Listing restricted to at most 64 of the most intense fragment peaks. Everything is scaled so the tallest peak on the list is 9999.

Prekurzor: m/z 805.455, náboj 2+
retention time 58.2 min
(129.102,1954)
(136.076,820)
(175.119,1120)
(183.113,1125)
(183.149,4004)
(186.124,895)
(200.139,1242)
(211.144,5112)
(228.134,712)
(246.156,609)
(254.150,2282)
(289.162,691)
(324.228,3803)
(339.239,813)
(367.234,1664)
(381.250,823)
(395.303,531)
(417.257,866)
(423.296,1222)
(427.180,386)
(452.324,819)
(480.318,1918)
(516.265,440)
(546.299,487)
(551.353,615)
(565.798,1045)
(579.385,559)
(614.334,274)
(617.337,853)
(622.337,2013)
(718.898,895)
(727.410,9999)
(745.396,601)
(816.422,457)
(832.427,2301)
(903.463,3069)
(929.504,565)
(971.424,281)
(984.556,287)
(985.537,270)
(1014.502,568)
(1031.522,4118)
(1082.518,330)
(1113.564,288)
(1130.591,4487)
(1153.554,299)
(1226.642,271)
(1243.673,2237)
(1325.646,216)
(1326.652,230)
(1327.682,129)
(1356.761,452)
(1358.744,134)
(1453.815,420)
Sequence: GVPIIVQASQAEKNR
Certainty: 0.99
Modified residues: none; Formula: C69H120N22O22; Intensity explained: 88%; Backbone bonds with an ion: 13 of 14; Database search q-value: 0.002; Protein match: RNA-binding protein 39 (Rbm39, Q8VH51); Precursor neutral mass: 1608.895 Da; Termini: one end was not made by the enzyme; Order taken from the database: G1-V2
Fragment ions: 129.102 [a(2)], 175.119 [y(1)], 183.149 [PI-CO internal], 200.139 [VQ-CO internal], 211.144 [PI internal], 228.134 [VQ internal], 254.150 [b(3)], 289.162 [y(2)], 324.228 [PII internal], 339.239 [a(4)], 367.234 [b(4)], 417.257 [y(3)], 423.296 [VPII internal], 452.324 [a(5)], 480.318 [b(5)], 516.265 [y(9)++], 546.299 [y(4)], 551.353 [PIIVQ internal], 565.798 [y(10)++], 579.385 [b(6)], 617.337 [y(5)], 622.337 [y(11)++], 718.898 [y(13)-NH3++], 727.410 [y(13)++], 745.396 [y(6)], 832.427 [y(7)], 903.463 [y(8)], 1014.502 [y(9)-NH3], 1031.522 [y(9)], 1113.564 [y(10)-NH3], 1130.591 [y(10)], 1226.642 [y(11)-NH3], 1243.673 [y(11)], 1356.761 [y(12)], 1453.815 [y(13)]

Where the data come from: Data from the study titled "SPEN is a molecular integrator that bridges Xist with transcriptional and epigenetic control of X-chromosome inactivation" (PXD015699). This one is from Mus musculus. The sample: material: nuclear extract; extract: GFP-trap immunoprecipitate. For digestion, trypsin was used. Fragment spectra were generated by HCD and measured on Q Exactive HF-X.